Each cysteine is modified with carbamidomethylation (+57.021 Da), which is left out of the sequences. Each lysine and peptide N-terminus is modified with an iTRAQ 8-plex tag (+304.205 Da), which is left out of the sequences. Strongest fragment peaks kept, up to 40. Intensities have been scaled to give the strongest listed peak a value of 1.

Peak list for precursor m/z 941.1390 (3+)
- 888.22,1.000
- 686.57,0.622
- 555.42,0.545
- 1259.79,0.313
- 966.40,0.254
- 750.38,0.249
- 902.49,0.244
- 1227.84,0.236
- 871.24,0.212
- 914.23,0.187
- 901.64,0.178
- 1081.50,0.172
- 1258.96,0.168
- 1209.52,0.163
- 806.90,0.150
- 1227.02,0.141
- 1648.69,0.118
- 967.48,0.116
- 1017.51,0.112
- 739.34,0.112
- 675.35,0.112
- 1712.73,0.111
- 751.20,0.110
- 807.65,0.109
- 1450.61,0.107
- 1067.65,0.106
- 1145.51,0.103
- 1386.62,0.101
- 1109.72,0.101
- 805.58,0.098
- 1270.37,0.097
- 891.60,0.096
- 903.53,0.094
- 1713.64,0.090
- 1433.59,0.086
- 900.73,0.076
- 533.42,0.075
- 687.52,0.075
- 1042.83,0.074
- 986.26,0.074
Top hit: SAKVDFDQLQDNLCQM[Oxidation]ER (confident)
Formula: C104[13C]14H193N33[15N]2O40S2
Precursor mass error: -1.6 ppm
Share of listed intensity explained: 50%
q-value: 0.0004
Neutral mass: 2820.395 Da
Order not shown by the fragments: S1-V4, F6-D7, N12-L13, C14-M16, E17-R18
Assigned peaks:
739.34 → y5+
966.40 → y7+
1081.50 → y8+
1209.52 → y9+
1450.61 → y11+
1712.73 → y13+
914.23 → y14++
1109.72 → b5+
555.42 → b5++
686.57 → b7++
750.38 → b8++
806.90 → b9++
871.24 → b10++
1259.79 → b16++
1433.59 → y11-NH3+
967.48 → y7+ iso1
1713.64 → y13+ iso1

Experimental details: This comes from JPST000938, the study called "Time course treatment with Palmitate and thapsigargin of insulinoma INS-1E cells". Species sampled: Rattus rattus. Recorded for this sample: material: INS-1E insulinoma cells; strain: INS-1E. The digesting enzyme was trypsin. Instrument: LTQ Orbitrap Velos, CID. Fragments were measured at unit resolution, so match them within 0.5 m/z.